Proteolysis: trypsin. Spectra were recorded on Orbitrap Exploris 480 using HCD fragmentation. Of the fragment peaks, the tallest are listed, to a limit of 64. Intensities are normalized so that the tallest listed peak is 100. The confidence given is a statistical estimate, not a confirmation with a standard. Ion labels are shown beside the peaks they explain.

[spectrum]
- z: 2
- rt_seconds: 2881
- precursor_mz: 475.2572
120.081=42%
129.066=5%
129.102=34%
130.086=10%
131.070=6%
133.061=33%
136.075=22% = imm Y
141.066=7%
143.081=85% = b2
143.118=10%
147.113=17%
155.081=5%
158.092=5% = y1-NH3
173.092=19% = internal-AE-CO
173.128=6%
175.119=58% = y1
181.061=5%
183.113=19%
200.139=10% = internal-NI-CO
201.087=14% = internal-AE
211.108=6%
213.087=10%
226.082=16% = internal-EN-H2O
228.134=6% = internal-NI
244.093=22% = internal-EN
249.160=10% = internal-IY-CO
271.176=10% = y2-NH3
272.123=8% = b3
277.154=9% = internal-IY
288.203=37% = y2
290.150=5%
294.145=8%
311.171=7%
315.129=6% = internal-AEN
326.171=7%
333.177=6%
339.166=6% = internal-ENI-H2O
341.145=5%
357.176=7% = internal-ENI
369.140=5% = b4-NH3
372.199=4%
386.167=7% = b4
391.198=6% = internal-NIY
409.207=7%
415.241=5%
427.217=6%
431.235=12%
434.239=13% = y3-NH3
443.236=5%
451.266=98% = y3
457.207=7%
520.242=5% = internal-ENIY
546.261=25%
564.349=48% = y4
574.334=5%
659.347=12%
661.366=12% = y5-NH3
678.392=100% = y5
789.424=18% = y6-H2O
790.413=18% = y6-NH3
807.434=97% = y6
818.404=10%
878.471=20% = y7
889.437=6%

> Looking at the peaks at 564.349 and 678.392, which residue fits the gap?
The step is 114.043; asparagine (N) has residue mass 114.043 and matches it.

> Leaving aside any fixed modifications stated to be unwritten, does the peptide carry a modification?
No, none to report.

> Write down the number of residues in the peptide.
Residues: 8.

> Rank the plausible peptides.
AAENIYIR (prob. 0.99)

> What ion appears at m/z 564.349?
m/z 564.349 is y4: the last 4 residues (IYIR), charge 1+.

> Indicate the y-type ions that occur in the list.
y1, y2, y3, y4, y5, y6 and y7.